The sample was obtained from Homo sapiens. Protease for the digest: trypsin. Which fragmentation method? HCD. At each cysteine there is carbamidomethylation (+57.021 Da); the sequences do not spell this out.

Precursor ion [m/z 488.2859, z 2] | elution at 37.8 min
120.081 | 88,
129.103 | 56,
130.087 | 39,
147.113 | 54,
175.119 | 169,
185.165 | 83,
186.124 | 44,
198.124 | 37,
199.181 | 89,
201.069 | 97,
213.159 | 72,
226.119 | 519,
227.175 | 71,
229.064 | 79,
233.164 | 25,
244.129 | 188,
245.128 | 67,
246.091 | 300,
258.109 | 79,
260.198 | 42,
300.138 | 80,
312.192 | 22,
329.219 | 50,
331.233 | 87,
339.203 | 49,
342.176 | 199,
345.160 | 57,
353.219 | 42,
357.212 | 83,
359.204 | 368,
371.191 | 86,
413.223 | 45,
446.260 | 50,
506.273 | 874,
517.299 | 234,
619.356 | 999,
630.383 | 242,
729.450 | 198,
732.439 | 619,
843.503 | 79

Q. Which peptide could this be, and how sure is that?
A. GSVLLFPSR (confidence 99%)

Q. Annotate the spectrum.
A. 175.119 y1; 359.204 y3; 506.273 y4; 619.356 y5; 732.439 y6; 244.129 b3; 357.212 b4; 245.128 y2-17; 342.176 y3-17; 226.119 b3-18; 339.203 b4-18; 329.219 a4; 185.165 int(VL-28); 199.181 int(LL-28); 213.159 int(VL); 227.175 int(LL); 120.081 immonium F

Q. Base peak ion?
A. The peak at m/z 619.356 belongs to y5, i.e. the last 5 residues (LFPSR), charge 1+.

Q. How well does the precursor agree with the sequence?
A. The m/z should be 488.2847 in theory, so the error is +2.4 ppm.

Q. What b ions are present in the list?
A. b3 and b4.

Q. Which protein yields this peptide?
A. tRNA (34-2'-O)-methyltransferase regulator WDR6 (WDR6, Q9NNW5), residues 513 to 521.